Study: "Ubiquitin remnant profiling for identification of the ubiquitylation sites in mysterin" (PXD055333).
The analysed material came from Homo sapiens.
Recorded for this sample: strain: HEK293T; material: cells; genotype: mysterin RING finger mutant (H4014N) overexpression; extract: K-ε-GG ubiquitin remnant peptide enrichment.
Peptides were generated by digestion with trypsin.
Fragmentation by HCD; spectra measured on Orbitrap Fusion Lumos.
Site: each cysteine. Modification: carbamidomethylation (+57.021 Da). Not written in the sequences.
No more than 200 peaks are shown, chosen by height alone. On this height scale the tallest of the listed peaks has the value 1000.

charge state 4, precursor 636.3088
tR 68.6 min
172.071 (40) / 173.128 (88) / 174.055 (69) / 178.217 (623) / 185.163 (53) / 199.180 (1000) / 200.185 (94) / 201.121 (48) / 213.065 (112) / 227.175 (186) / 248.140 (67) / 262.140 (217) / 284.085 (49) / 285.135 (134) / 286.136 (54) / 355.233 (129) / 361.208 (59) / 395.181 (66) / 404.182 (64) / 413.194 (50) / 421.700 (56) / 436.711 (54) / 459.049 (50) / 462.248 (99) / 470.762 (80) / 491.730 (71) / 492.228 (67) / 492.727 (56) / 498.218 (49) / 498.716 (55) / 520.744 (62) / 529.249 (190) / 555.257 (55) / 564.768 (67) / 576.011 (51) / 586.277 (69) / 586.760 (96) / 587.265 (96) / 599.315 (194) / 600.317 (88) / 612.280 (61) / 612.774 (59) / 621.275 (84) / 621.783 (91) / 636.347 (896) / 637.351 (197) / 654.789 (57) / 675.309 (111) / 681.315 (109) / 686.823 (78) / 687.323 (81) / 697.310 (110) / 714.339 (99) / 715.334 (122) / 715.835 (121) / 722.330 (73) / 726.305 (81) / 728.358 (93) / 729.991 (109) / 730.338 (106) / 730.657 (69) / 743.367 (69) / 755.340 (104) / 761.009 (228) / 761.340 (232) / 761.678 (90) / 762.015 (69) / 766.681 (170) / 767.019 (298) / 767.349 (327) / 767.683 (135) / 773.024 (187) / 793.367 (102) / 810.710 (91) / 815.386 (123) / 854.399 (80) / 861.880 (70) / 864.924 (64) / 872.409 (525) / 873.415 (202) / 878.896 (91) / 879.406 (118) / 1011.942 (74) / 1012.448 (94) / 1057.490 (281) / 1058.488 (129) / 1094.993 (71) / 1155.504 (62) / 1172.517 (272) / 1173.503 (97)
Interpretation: LIQFHFHW[+3.9949]GSLDGQGSEHTVDK [very likely]
Mods: oxidation to kynurenine on W8
Calculated mass: 2541.2037 Da
Matched intensity: 44%
Backbone bonds with an ion: 13 of 21
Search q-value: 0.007
Protein match: Carbonic anhydrase 2 (CA2, P00918)
Organism: Homo sapiens
Interpreted peaks:
173.128  internal-SL-CO
199.180  a2
200.185  a2+i
201.121  internal-SL
227.175  b2
262.140  y2
285.135  internal-FH
286.136  internal-FH+i
355.233  b3
361.208  y3
413.194  internal-QFH
436.711  y8^2
491.730  y9-H2O^2
492.228  y9-H2O^2+i
492.727  y9-H2O^2+2i
529.249  y10^2
586.760  y11^2
587.265  y11^2+i
599.315  y5
600.317  y5+i
686.823  y13^2
687.323  y13^2+i
715.334  y14^2
715.835  y14^2+i
728.358  y6
743.367  b12^2
815.386  y7
854.399  y8-H2O
872.409  y8
873.415  y8+i
878.896  y16^2
879.406  y16^2+i
1057.490  y10
1058.488  y10+i
1172.517  y11